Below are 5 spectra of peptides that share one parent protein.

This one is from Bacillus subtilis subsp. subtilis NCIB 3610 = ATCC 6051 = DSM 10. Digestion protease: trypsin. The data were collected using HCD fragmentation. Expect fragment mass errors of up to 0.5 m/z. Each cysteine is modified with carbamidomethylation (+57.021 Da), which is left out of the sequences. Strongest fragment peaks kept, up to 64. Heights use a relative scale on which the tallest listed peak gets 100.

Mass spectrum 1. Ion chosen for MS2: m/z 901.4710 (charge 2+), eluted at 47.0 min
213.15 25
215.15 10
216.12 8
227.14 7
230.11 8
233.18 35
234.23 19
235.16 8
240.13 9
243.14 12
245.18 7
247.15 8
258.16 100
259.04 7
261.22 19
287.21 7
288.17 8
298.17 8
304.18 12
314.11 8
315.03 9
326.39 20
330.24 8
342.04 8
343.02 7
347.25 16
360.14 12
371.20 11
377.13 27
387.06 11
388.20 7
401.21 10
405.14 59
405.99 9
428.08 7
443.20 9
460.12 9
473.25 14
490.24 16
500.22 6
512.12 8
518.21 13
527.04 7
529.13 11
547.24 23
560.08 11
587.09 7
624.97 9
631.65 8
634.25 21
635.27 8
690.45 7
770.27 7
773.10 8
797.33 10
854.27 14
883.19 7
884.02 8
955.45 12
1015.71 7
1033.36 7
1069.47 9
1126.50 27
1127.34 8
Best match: TGVFIGTGNTGYSSLLSK, probability 99%
Interpreted peaks: 230.11 = a(3), 240.13 = b(3)-H2O, 258.16 = b(3), 347.25 = y(3), 377.13 = a(4), 387.06 = b(4)-H2O, 405.14 = b(4), 405.99 = b(4) 13C, 443.20 = y(4)-NH3, 460.12 = y(4), 490.24 = a(5), 500.22 = b(5)-H2O, 518.21 = b(5), 547.24 = y(5), 634.25 = y(6), 635.27 = y(6) 13C, 773.10 = y(15)++, 797.33 = y(7), 854.27 = y(8), 955.45 = y(9), 1069.47 = y(10), 1126.50 = y(11), 1127.34 = y(11) 13C

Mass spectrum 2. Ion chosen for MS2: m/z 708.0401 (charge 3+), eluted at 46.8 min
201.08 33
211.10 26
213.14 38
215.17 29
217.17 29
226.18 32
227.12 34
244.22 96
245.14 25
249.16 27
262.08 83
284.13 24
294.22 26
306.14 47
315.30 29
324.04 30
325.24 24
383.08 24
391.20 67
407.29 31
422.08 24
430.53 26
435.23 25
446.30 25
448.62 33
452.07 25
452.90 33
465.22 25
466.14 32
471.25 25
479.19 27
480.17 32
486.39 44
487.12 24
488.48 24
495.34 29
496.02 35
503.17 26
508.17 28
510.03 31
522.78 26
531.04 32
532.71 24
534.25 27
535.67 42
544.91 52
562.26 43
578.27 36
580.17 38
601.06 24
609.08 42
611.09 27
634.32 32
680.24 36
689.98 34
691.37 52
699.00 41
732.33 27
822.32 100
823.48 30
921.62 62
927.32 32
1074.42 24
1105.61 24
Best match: EADHKPEPIAIVGMSGVFPK, probability 99%
Interpreted peaks: 201.08 = b(2), 226.18 = y(2)-H2O, 227.12 = b(4)++ or y(2)-NH3, 244.22 = y(2), 383.08 = y(7)++, 391.20 = y(3), 435.23 = b(4)-H2O, 544.91 = b(10)++, 578.27 = b(17)+++, 601.06 = y(12)-H2O++ or b(11)++, 634.32 = y(6), 822.32 = y(8), 823.48 = y(8) 13C, 921.62 = y(9), 1105.61 = y(11)

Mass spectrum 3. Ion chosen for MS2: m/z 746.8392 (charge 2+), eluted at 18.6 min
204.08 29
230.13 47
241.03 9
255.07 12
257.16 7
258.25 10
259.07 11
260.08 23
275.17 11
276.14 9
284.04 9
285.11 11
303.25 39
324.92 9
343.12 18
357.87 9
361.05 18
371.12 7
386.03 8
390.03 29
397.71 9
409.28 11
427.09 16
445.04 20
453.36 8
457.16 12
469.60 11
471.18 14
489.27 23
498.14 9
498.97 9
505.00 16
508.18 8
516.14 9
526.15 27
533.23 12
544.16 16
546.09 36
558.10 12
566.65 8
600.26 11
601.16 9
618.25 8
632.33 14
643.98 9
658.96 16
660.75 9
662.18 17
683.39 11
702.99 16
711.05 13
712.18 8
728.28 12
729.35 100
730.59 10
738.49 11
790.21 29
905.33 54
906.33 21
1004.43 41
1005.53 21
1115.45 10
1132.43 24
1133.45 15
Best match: DGGMQVDQETEKR, probability 99%
Interpreted peaks: 230.13 = b(3), 285.11 = y(2)-H2O, 303.25 = y(2), 343.12 = b(4)-H2O, 361.05 = b(4), 453.36 = y(7)++, 471.18 = b(5)-H2O, 489.27 = b(5), 516.14 = y(4)-NH3, 533.23 = y(4), 632.33 = y(10)++, 660.75 = y(11)++, 662.18 = y(5), 790.21 = y(6), 905.33 = y(7), 906.33 = y(7) 13C, 1004.43 = y(8), 1005.53 = y(8) 13C, 1115.45 = y(9)-NH3, 1132.43 = y(9), 1133.45 = y(9) 13C

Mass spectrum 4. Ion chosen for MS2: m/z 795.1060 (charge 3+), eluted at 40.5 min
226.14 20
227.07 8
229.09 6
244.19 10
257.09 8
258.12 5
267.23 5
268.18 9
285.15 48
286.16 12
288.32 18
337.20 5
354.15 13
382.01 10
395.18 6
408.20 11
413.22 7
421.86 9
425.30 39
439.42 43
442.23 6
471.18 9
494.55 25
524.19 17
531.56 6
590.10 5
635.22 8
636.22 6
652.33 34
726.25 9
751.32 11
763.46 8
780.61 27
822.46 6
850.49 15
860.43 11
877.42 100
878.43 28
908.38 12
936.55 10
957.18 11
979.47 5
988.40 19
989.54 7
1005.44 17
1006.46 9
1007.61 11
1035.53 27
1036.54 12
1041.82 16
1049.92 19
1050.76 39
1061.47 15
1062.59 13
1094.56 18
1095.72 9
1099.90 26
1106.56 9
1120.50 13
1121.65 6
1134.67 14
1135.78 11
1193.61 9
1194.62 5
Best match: NAVWVRPIVVEDQPQQVHIR, probability 99%
Interpreted peaks: 257.09 = a(3), 267.23 = b(3)-H2O, 285.15 = b(3), 408.20 = y(3)-NH3, 425.30 = y(3), 439.42 = y(7)++, 471.18 = b(4), 524.19 = y(4), 652.33 = y(5), 726.25 = b(6), 860.43 = y(7)-NH3, 877.42 = y(7), 878.43 = y(7) 13C, 936.55 = b(8), 957.18 = y(16)++, 1005.44 = y(8), 1006.46 = y(8) 13C, 1007.61 = a(9), 1035.53 = b(9), 1036.54 = b(9) 13C, 1049.92 = y(17)++, 1099.90 = y(18)++, 1120.50 = y(9), 1121.65 = y(9) 13C, 1134.67 = b(10), 1135.78 = b(10) 13C

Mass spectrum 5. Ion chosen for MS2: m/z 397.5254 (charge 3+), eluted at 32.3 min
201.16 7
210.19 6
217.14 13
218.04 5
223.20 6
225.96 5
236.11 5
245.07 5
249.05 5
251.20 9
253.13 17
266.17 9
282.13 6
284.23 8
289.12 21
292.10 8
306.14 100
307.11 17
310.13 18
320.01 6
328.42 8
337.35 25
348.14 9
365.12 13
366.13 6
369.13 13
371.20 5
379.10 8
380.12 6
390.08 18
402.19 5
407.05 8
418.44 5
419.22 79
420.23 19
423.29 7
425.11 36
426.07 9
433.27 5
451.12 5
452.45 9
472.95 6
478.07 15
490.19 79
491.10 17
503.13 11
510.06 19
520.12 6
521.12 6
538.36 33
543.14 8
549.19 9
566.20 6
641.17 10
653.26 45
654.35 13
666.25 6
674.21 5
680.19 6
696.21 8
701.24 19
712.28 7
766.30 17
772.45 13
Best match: DGDHIYAIMR, probability 99%
Interpreted peaks: 289.12 = y(2)-NH3, 306.14 = y(2), 402.19 = y(3)-NH3, 407.05 = b(4)-H2O, 419.22 = y(3), 420.23 = y(3) 13C, 425.11 = b(4), 426.07 = b(4) 13C, 452.45 = y(7)++, 490.19 = y(4), 491.10 = y(4) 13C, 510.06 = y(8)++, 538.36 = y(9)++, 653.26 = y(5), 654.35 = y(5) 13C, 701.24 = b(6), 766.30 = y(6), 772.45 = b(7)

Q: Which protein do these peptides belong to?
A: Polyketide synthase PksN (pksN, O31782).